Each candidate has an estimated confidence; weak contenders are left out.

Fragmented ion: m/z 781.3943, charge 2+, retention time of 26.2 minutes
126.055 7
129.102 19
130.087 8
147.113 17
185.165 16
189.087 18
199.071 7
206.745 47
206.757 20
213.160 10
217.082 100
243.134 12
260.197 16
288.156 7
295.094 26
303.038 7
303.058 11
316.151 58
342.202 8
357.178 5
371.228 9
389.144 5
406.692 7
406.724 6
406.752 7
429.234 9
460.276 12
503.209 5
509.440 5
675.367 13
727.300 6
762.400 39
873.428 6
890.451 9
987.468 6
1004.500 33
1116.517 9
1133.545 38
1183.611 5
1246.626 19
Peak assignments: 147.113: y1 +K, 260.197: y2 +L, 460.276: y4 +AE, 675.367: y6 +SQ, 762.400: y7 +S, 890.451: y8 +Q, 1004.500: y9 +N, 1133.545: y10 +E, 1246.626: y11 +L, 217.082: b2 +SE, 316.151: b3 +V, 429.234: b4 +L, 129.102: y1-18, 130.087: y1-17, 371.228: y3-18, 873.428: y8-17, 987.468: y9-17, 1116.517: y10-17, 199.071: b2-18, 189.087: a2, 288.156: a3, 185.165: internal VL-28, 213.160: internal VL, 243.134: internal LE, 342.202: internal EVL, 357.178: internal LEN
Peptide call: SEVLENQSSQAELK, probability 99%
Modifications: none
Formula: C64H108N18O27
Calculated mass: 1560.7631 Da
Precursor mass error: +7.0 ppm
Share of listed intensity explained: 75%
Backbone bonds with an ion: 10 of 13
From protein: Chromogranin-A (CHGA, P10645)
Protein positions: 105-118
Order taken from the database: S1-E2, S9-Q10, A11-E12

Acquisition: Organism(s): Homo sapiens. The sample: material: organoid conditioned medium; treatment: forskolin; dose: 10 µM; time: 24 h secretion after 5 days differentiation; extract: 10 kDa filtrate, endogenous peptides. Digestion protease: trypsin. Mass spectrometer: Q Exactive HF. Fragmentation method: HCD.